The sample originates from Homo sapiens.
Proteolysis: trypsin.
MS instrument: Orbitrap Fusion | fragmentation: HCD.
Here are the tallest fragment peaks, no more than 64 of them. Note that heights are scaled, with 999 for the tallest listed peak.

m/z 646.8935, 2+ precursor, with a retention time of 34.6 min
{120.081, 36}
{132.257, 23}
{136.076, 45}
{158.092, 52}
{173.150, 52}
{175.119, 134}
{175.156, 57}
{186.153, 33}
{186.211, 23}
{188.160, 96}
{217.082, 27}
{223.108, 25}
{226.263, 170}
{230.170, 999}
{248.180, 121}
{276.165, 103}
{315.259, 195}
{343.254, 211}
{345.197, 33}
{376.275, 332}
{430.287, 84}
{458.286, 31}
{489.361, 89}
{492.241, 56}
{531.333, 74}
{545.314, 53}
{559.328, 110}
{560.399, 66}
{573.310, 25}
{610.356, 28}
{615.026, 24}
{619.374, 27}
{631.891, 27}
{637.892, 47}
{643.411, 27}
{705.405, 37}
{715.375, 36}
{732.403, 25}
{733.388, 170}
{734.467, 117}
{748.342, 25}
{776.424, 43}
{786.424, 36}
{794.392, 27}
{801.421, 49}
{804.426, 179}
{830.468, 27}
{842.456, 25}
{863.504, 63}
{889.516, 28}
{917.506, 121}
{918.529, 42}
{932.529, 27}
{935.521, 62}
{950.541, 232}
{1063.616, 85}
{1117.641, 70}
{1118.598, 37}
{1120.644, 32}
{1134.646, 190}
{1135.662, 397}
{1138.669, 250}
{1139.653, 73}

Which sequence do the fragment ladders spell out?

Charge 2+ and m/z 646.8935 put the neutral mass of the precursor at 1291.772 Da.

Starting from water plus a proton (19.018), the y series reads from the C-terminus:
y1 376.275: +357.257 = K(+229.16)
y2 489.361: +113.086 = L/I
y3 560.399: +71.038 = A
y5 734.467: +174.068 = perhaps S + S
y6 863.504: +129.037 = E
y7 950.541: +87.037 = S
From the final y ion to the full peptide (MH+): 342.24 = L/I with the terminal +229.16

b series, N-terminal end first, starting from the mass of a proton (1.007):
b1 343.254: +342.247 = L/I with the terminal +229.16
b2 430.287: +87.033 = S
b3 559.328: +129.041 = E
b5 733.388: +174.060 = perhaps S + S
b6 804.426: +71.038 = A
b7 917.506: +113.080 = L/I
The gap from the last b ion to the whole peptide (MH+, less water) is 357.26, which corresponds to K(+229.16)

What the steps support is [TMT6plex]-LSE[174.060 Da]ALK[TMT6plex]; they leave the rest open. Mass does not tell L from I, so L stands for either.

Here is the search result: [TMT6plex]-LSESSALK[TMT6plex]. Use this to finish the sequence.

174.060 Da is SS, whose residues add up to 174.064.
Calculated mass 1291.775 Da; observed 1291.772 Da.

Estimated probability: 99%
Fragment assignments:
m/z 230.170: intact tag
m/z 315.259: a1+
m/z 343.254: b1+
m/z 376.275: y1+
m/z 430.287: b2+
m/z 489.361: y2+
m/z 531.333: a3+
m/z 559.328: b3+
m/z 560.399: y3+
m/z 637.892: precursor-H2O++
m/z 715.375: b5-H2O+
m/z 733.388: b5+
m/z 734.467: y5+
m/z 786.424: b6-H2O+
m/z 804.426: b6+
m/z 863.504: y6+
m/z 889.516: a7+
m/z 917.506: b7+
m/z 932.529: y7-H2O+
m/z 950.541: y7+